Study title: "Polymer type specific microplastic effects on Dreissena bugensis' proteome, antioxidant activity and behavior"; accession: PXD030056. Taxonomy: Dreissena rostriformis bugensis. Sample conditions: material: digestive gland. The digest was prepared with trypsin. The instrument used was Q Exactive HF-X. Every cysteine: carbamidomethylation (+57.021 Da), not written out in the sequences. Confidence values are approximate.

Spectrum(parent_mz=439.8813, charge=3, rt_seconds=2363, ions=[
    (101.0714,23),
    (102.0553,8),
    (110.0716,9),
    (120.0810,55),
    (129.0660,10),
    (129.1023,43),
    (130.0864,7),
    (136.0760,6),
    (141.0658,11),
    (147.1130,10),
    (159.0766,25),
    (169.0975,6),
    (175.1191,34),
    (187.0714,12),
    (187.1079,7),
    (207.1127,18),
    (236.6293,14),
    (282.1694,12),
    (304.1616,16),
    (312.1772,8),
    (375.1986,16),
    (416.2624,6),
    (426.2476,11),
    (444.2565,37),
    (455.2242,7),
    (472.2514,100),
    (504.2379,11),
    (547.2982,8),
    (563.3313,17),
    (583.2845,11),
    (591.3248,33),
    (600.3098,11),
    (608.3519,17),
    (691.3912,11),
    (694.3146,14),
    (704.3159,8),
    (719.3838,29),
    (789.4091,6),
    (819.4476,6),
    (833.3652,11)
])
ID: DAGIKEAEAEER
Est. probability: 98%
Modifications: none; Elemental formula: C53H88N16O23; Theoretical neutral mass: 1316.6208 Da; Precursor mass error: +0.9 ppm; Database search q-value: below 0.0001; From protein: Band 7 domain-containing protein (DPMN_150656, A0A9D4FI36); Measured neutral mass: 1316.622 Da; Residues whose order the peaks leave open: D1-A2, G3-K5, A7-E8, A9-E10
Peak labels:
175.1191  y1
304.1616  y2
504.2379  y4
704.3159  y6
833.3652  y7
187.0714  b2
159.0766  a2
102.0553  E immonium
Probably mixed in: SRVTFQQPAER, 3+, precursor 440.23. Ions: y3 375.1986, b4 444.2565, y4 472.2514, b5 591.3248, y5 600.3098, b6 719.3838